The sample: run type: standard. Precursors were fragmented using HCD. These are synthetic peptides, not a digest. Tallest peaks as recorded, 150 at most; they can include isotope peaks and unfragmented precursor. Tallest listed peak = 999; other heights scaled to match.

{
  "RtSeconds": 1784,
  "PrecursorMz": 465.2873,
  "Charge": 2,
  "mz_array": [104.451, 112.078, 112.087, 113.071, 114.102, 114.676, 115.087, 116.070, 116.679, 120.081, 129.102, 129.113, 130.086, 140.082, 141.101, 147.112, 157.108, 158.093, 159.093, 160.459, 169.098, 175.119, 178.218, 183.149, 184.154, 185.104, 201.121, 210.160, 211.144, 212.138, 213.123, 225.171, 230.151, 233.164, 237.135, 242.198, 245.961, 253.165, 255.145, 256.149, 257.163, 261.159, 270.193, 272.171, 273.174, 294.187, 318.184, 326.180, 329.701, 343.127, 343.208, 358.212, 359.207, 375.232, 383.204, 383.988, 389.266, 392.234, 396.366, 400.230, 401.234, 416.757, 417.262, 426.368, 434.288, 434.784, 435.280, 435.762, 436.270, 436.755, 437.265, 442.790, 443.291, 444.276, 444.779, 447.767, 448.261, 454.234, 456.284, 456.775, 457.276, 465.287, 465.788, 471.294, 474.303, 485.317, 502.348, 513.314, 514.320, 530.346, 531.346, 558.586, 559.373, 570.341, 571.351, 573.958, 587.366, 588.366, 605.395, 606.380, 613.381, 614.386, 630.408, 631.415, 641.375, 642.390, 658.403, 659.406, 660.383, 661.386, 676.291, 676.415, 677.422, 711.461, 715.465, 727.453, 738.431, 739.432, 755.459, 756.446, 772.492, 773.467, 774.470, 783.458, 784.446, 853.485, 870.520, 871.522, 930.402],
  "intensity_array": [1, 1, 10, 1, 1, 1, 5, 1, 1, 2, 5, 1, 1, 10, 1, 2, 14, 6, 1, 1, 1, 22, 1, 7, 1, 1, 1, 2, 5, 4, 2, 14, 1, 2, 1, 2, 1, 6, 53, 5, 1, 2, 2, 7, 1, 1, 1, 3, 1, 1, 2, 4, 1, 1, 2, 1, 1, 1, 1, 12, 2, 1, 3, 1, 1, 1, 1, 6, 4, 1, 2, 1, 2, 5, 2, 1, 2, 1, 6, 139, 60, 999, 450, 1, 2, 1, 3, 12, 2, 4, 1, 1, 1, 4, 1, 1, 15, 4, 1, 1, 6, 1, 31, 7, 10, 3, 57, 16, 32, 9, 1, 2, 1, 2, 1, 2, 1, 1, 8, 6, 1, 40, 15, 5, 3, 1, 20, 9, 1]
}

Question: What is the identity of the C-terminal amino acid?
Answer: R (arginine).

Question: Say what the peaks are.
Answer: y1 175.12; y2 272.17; y3 343.21; y4 400.23; y5 513.31; y5++ 257.16; y6 660.38; y7 773.47; b2 270.19; b3 417.26; b4 530.35; b5 587.37; b5++ 294.19; b6 658.40; b7 755.46; y1-H2O 157.11; y1-NH3 158.09; y2-NH3 255.15; y3-NH3 326.18; y4-NH3 383.20; y7-NH3 756.45; b2-NH3 253.17; b5-NH3 570.34; b6-NH3 641.38; b7-NH3 738.43; a1 129.11; a2 242.20; a3 389.27; a4 502.35; a5 559.37; a6 630.41; prec-H2O++ 456.28; prec-NH3++ 456.78; prec++ 465.29; int. AP-CO 141.10; int. AP 169.10; int. LF-CO 233.16; int. LF 261.16; int. FLG 318.18; imm. R-NH3 112.09; imm. F 120.08; y2-NH3 13C 256.15; y2 13C 273.17; y4 13C 401.23; prec-NH3++ 13C 457.28; prec++ 13C 465.79; y5 13C 514.32; b4 13C 531.35; b5 13C 588.37; a6 13C 631.42; b6 13C 659.41; y6 13C 661.39; b7-NH3 13C 739.43; y7 13C 774.47

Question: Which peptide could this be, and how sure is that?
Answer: RLFLGAPR
Assignment confidence: 0.99
Competing matches: none found

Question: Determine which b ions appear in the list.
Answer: b2, b3, b4, b5, b6 and b7.